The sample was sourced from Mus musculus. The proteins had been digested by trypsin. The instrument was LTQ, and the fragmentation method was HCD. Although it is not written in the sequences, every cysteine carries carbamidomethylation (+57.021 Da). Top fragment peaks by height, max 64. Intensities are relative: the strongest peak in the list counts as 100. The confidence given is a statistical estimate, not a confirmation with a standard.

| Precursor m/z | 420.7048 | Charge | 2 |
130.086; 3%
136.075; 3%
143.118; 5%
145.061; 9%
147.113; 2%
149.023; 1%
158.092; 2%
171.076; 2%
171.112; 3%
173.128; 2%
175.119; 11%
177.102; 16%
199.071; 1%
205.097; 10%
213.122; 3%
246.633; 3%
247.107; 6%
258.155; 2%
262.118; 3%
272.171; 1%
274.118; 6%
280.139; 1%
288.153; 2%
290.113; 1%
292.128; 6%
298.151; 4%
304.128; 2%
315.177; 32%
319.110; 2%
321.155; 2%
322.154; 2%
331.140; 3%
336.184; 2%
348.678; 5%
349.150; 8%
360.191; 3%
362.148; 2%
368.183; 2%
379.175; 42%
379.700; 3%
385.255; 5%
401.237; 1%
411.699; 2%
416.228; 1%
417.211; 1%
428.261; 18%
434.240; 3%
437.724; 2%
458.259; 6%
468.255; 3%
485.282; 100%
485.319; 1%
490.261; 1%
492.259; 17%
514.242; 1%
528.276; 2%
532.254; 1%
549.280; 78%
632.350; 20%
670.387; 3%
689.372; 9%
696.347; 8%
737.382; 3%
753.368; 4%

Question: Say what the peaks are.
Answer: 175.119 y1; 322.154 y2; 379.175 y3; 492.259 y4; 246.633 y4 2+; 549.280 y5; 696.347 y6; 348.678 y6 2+; 753.368 y7; 145.061 b2; 292.128 b3; 349.150 b4; 158.092 y1-NH3; 258.155 y2-CH4SO; 315.177 y3-CH4SO; 362.148 y3-NH3; 428.261 y4-CH4SO; 485.282 y5-CH4SO; 532.254 y5-NH3; 632.350 y6-CH4SO; 689.372 y7-CH4SO; 274.118 b3-H2O; 331.140 b4-H2O; 321.155 a4; 411.699 precursor-H2O 2+; 143.118 internal-GI-CO; 171.112 internal-GI; 177.102 internal-GF-CO; 205.097 internal-GF; 262.118 internal-GFG

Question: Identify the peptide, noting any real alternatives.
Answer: SGFGIGM(ox)R [almost certain, 99%]

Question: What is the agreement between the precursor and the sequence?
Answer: -1.1 ppm, based on a calculated m/z of 420.7053.

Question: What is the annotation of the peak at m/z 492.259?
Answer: Assignment for m/z 492.259: y4, i.e. the last 4 residues (IGMR), charge 1+.